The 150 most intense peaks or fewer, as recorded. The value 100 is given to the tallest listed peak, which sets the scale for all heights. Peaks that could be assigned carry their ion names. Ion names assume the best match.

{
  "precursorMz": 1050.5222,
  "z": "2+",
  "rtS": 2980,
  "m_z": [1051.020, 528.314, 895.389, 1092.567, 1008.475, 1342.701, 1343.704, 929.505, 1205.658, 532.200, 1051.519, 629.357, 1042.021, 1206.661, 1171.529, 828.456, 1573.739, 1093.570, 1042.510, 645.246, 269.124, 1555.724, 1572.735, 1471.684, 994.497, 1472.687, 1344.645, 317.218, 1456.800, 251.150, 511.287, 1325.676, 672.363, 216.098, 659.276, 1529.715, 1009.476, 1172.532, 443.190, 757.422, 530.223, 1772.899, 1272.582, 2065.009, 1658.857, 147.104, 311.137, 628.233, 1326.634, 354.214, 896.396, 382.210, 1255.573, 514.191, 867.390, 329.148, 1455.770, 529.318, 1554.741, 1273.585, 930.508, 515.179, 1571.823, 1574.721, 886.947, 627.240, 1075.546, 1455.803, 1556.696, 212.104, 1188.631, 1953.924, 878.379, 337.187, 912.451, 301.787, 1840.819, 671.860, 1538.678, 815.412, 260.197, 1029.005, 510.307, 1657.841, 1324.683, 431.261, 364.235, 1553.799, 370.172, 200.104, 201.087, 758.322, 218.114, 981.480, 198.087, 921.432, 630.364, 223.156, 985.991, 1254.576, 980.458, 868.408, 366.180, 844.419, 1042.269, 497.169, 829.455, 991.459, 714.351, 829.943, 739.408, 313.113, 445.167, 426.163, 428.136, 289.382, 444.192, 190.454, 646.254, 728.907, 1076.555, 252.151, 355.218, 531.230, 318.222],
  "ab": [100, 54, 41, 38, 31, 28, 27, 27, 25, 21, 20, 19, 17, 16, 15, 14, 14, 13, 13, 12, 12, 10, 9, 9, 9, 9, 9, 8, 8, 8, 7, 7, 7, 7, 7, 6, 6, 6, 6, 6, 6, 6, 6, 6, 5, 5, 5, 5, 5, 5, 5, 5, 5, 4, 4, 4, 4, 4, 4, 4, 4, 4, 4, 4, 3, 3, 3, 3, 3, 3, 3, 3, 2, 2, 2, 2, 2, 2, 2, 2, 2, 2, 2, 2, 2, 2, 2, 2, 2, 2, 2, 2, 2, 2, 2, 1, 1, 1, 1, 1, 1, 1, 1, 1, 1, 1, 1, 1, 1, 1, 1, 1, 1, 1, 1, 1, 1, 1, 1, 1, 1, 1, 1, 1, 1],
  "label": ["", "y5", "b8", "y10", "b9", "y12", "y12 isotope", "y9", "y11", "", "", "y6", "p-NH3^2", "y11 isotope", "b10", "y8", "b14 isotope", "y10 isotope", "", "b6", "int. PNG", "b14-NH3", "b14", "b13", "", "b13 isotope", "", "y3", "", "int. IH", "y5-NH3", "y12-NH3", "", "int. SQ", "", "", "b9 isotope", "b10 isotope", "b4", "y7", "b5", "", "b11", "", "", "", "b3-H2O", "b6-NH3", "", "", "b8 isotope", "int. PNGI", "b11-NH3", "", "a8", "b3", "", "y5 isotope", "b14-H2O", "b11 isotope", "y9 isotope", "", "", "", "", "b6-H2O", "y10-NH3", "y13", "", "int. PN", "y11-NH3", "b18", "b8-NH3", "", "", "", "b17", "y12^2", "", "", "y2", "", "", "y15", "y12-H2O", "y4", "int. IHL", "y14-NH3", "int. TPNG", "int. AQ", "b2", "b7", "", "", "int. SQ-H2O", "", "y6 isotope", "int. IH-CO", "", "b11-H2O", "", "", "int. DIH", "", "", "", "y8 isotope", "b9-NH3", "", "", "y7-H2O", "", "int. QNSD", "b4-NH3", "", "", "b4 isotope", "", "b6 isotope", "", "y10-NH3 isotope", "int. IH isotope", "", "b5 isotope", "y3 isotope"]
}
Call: [Acetyl]-ASQNSDIHLYTAQTPNGIK, almost certain
Mods: acetylation on the N-terminus
Elemental formula: C90H142N26O32
Monoisotopic mass: 2099.0283 Da
Mass error: +0.7 ppm
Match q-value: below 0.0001
Protein: Glutathione S-transferase (SMACR_04477, A0A8S9A1Q6)
Protein positions: 2-20
Protein's organism: Sordaria macrospora
Precursor neutral mass: 2099.030 Da
Order taken from the database: A1-S2

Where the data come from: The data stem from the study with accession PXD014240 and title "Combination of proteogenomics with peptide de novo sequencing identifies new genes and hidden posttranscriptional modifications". Derived from Sordaria macrospora. Sample conditions: strain: R19027 (wild type); genotype: wild type; genome: PRJNA391581; material: mycelium; time: 7 days; medium: BMM liquid medium; method: trypsin digestion, pH 8. For digestion, trypsin was used.